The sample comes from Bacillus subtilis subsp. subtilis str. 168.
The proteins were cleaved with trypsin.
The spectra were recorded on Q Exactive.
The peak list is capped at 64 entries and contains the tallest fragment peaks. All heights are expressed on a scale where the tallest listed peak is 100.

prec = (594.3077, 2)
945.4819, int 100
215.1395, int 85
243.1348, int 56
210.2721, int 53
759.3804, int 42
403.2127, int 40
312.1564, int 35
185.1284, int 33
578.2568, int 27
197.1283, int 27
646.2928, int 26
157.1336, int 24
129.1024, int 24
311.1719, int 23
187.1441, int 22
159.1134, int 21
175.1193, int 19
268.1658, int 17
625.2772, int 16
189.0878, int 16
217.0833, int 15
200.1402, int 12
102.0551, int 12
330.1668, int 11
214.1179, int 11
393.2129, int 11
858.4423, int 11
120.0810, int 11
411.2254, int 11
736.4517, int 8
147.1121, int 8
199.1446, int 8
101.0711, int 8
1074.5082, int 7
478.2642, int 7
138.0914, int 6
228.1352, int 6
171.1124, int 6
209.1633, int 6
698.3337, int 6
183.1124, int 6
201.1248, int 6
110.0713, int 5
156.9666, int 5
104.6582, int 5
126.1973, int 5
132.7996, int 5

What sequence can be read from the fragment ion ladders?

Precursor at m/z 594.3077 and 2+, hence neutral mass 1186.601 Da.

Stepping through the y ions from the C-terminus, beginning from water plus a proton (19.018):
y1 175.1193: +156.1015 = R
y3 403.2127: +228.0934 = a mass that would fit D + L/I, or E + V, or M + P, or N + N
y5 646.2928: +243.0801 = a mass that would fit D + Q, or E + N
y6 759.3804: +113.0876 = L/I
y7 858.4423: +99.0619 = V
y8 945.4819: +87.0396 = S
y9 1074.5082: +129.0263 = E
Beyond the last y ion, up to the whole peptide (MH+): 113.10 = L/I

b series, reading in from the N-terminus, initial value a proton (1.007):
b2 243.1348: +242.1275 = a mass that would fit E + L/I, or K + N
b3 330.1668: +87.0320 = S

Result: LESVL{243.0801}{228.0934}R, incomplete where a mass is shown. Leu and Ile weigh the same, so both are written L.

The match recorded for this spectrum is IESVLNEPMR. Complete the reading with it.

The gap of 243.0801 is NE, calculated 243.086.
The gap of 228.0934 is PM, calculated 228.093.
The peptide's calculated mass is 1186.602 Da.

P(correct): 99%
Fragment matches:
immonium E: 102.06
y1: 175.12
internal-ES-CO: 189.09
internal-LN-CO: 200.14
a2: 215.14
internal-ES: 217.08
internal-LN: 228.14
b2: 243.13
b3-H2O: 312.16
b3: 330.17
y3: 403.21
b4-H2O: 411.23
y5: 646.29
y6: 759.38
y7: 858.44
y8: 945.48
y9: 1074.51